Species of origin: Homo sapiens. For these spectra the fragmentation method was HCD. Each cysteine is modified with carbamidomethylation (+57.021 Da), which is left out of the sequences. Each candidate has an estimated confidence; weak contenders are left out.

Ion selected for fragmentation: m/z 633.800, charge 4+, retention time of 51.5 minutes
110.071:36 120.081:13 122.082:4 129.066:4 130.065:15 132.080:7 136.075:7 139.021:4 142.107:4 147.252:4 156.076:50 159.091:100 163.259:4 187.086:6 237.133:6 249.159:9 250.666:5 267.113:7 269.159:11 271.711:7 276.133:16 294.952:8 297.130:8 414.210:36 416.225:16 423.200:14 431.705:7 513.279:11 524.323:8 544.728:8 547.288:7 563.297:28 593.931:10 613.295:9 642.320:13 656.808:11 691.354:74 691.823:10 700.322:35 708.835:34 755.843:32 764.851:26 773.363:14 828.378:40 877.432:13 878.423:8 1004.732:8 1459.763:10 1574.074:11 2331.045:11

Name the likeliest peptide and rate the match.
YLHVEGGNFHASSQQWGAFFIH - 0.99

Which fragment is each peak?
imm H	110.07
imm F	120.08
internal-GA	129.07
imm Y	136.08
y1	156.08
imm W	159.09
internal-HV	237.13
a2	249.16
y2	269.16
internal-GAF	276.13
b3	414.21
y3	416.23
internal-HVEG	423.20
b4	513.28
y4	563.30
b11++	613.30
b5	642.32
b12++	656.81
y6	691.35
b13++	700.32
b14-NH3++	755.84
b15++	828.38
y7	877.43

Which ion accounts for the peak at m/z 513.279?
The ion at m/z 513.279 is b4, corresponding to the first 4 residues (YLHV), charge 1+.

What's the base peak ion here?
The peak at m/z 159.091 is assigned to imm W, which represents the immonium ion of tryptophan.

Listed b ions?
b3, b4, b5, b11, b12, b13 and b15.